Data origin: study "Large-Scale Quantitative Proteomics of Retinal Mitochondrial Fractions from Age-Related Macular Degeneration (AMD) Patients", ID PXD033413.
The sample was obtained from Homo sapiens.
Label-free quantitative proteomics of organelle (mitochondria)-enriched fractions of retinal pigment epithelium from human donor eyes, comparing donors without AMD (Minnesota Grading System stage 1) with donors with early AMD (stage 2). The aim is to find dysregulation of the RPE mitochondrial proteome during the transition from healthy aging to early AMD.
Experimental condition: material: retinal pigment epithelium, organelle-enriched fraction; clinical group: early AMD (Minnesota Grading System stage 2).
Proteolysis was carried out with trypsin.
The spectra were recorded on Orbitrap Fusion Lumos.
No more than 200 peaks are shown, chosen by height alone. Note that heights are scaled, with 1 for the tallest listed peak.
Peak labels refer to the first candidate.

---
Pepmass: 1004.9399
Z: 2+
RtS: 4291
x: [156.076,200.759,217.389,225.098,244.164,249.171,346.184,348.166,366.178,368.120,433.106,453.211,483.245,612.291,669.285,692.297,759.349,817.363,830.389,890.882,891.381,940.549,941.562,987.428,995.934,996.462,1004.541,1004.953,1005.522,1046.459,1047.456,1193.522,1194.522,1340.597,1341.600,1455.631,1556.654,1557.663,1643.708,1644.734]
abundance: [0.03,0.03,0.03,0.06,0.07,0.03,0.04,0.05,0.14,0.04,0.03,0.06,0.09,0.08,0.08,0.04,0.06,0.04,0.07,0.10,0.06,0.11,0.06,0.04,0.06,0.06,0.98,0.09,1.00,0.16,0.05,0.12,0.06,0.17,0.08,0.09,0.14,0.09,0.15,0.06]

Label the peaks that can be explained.
346.18	y3 +NGR
483.25	y4 +H
612.29	y5 +E
759.35	y6 +F
830.39	y7 +A
1046.46	y9 +SE
1193.52	y10 +F
1340.60	y11 +F
1455.63	y12 +D
1556.65	y13 +T
1643.71	y14 +S
890.88	y15²⁺ +H
366.18	b3 +LDH
453.21	b4 +S
669.29	b6 +TD
348.17	b3-H2O
995.93	p-H2O²⁺
225.10	int. HS
891.38	y15²⁺ 13C
1047.46	y9 13C
1194.52	y10 13C
1341.60	y11 13C
1557.66	y13 13C

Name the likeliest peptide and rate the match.
LDHSTDFFSEAFEHNGR
Assignment confidence: 99%

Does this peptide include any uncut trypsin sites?
No site was missed.

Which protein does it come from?
1,4-alpha-glucan-branching enzyme (GBE1, Q04446), residues 663 to 679.

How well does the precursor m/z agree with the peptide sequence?
The error is -2.9 ppm relative to the theoretical m/z of 1004.9428.

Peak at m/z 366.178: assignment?
The identity of the m/z 366.178 peak is b3: the first 3 residues (LDH), charge 1+.